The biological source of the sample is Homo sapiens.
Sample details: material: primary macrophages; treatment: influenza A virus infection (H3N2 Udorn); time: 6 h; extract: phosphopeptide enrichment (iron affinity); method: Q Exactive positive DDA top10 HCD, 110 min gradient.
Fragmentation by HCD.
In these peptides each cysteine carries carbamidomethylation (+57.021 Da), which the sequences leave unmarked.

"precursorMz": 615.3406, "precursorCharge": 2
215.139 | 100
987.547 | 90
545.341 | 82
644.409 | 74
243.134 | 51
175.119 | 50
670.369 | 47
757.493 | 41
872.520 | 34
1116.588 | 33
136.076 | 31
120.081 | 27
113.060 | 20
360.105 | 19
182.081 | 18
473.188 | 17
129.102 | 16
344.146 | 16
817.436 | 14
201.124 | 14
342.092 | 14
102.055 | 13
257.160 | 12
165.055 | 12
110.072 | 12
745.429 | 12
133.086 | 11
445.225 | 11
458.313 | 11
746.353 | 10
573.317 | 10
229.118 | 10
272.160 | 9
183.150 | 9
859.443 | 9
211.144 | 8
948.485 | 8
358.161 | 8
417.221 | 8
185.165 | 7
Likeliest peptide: IEDDLVSALVR, high
Molecular formula: C53H92N14O19 | Precursor error: +0.3 ppm | Matched intensity: 70% | Bond coverage: 8 of 10 | From protein: Pseudouridylate synthase 1 homolog (PUS1, Q9Y606) | Species: Homo sapiens | Precursor neutral mass: 1228.667 Da
Assigned peaks: 102.055 [immonium E], 175.119 [y1], 201.124 [int(DL-CO)], 215.139 [a2], 229.118 [int(DL)], 243.134 [b2], 257.160 [y2-NH3], 272.160 [int(SAL)], 342.092 [int(EDD-H2O)], 344.146 [int(DDL)], 358.161 [b3], 360.105 [int(EDD)], 458.313 [y4], 473.188 [b4], 545.341 [y5], 644.409 [y6], 757.493 [y7], 872.520 [y8], 987.547 [y9], 1116.588 [y10]